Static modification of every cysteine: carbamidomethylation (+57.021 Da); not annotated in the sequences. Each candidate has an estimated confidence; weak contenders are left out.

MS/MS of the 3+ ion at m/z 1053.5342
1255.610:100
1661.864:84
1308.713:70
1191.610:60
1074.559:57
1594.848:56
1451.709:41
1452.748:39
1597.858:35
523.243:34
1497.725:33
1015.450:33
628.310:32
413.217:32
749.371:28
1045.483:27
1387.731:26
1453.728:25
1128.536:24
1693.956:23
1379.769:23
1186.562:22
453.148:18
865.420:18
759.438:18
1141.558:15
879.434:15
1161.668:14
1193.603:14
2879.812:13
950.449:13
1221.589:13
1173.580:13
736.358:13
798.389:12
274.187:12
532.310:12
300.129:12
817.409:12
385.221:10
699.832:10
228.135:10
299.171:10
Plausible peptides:
- YSHEVDVGQIGVNVPIPVPLPM[+15.9949]FSFTGSR	90%
PTMs: oxidation on M22 | Molecular formula: C144H220N36O42S | Theoretical neutral mass: 3157.5907 Da | Precursor error: -3.1 ppm | Matched intensity: 46% | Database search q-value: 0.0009 | Protein: Methylmalonate-semialdehyde/malonate-semialdehyde dehydrogenase [acylating], mitochondrial (aldh6a1, Q6DHT4) | Taxon: Danio rerio | Measured neutral mass: 3157.581 Da | Residues whose order the peaks leave open: Y1-Q9, G11-N13, P15-I16, P17-V18, P19-L20, P21-R29
Fragment annotation: GQI internal at 299.171 | y9^2 at 523.243 | y11^2 at 628.310 | b13^2 at 699.832 | b14^2 at 749.371 | b9 at 1015.450 | y9 at 1045.483 | b10 at 1128.536 | y11-CH4SO at 1191.610 | y11 at 1255.610 | y13-CH4SO at 1387.731 | y13 at 1451.709 | b14 at 1497.725 | y15 at 1661.864

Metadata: The sample was prepared from Danio rerio. Conditions of this sample: material: regenerating mandible tissue. Proteins were digested with trypsin. Spectra from Q Exactive HF. Charge deconvolution was applied to those fragments whose charge was readable.